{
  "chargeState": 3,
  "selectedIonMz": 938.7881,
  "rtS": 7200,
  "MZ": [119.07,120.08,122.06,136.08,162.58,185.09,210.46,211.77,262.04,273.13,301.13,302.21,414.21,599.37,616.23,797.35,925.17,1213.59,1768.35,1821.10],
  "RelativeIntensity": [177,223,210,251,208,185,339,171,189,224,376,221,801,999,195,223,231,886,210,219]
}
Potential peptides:
1. NWLVFDNSYFTTIPDESADPELLK (confidence 0.60)
Ions assigned: 120.08 [imm(F)] | 136.08 [imm(Y)] | 273.13 [a2] | 301.13 [b2] | 414.21 [b3] | 599.37 [y5] | 1213.59 [y11]

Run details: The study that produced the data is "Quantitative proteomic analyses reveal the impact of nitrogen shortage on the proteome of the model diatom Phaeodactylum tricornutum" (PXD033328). Sample species: Phaeodactylum tricornutum. The proteins had been digested by trypsin. Spectra were recorded on Q Exactive HF using HCD fragmentation.